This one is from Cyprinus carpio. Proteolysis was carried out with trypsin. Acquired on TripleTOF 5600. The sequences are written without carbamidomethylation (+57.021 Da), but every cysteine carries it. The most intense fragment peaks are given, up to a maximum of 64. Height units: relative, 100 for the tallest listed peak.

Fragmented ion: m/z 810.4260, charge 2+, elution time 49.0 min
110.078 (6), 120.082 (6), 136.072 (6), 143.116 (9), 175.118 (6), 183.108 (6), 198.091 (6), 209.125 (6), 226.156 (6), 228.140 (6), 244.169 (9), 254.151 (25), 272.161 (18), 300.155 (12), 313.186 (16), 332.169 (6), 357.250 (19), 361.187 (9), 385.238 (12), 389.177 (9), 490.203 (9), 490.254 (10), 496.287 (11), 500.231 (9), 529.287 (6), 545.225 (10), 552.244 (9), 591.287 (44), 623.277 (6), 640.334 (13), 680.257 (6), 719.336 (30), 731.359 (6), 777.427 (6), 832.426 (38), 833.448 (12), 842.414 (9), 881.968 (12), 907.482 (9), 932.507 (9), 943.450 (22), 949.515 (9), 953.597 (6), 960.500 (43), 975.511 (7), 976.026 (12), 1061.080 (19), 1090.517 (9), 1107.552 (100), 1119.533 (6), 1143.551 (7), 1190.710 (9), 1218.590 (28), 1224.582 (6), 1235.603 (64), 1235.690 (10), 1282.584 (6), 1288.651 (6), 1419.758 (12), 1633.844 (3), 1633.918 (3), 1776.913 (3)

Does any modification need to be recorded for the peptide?
Negative.

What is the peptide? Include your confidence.
LSAIQFQLQTSNNR (confidence 0.99)

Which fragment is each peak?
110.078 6 unknown
120.082 6 imm. F
136.072 6 unknown
143.116 9 unknown
175.118 6 y1+
183.108 6 unknown
198.091 6 unknown
209.125 6 unknown
226.156 6 unknown
228.140 6 unknown
244.169 9 a3+
254.151 25 b3-H2O+
272.161 18 b3+
300.155 12 unknown
313.186 16 internal AIQ
332.169 6 unknown
357.250 19 a4+
361.187 9 unknown
385.238 12 b4+
389.177 9 unknown
490.203 9 unknown
490.254 10 unknown
496.287 11 unknown
500.231 9 unknown
529.287 6 unknown
545.225 10 unknown
552.244 9 unknown
591.287 44 y5+
623.277 6 unknown
640.334 13 unknown
680.257 6 unknown
719.336 30 y6+
731.359 6 unknown
777.427 6 unknown
832.426 38 y7+
833.448 12 unknown
842.414 9 unknown
881.968 12 unknown
907.482 9 unknown
932.507 9 unknown
943.450 22 y8-NH3+
949.515 9 unknown
953.597 6 unknown
960.500 43 y8+
975.511 7 unknown
976.026 12 unknown
1061.080 19 unknown
1090.517 9 y9-NH3+
1107.552 100 y9+
1119.533 6 unknown
1143.551 7 unknown
1190.710 9 unknown
1218.590 28 y10-NH3+
1224.582 6 unknown
1235.603 64 y10+
1235.690 10 unknown
1282.584 6 unknown
1288.651 6 unknown
1419.758 12 y12+
1633.844 3 unknown
1633.918 3 unknown
1776.913 3 unknown

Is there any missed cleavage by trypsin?
No.

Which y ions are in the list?
y1, y5, y6, y7, y8, y9, y10 and y12.

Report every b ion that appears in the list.
b3 and b4.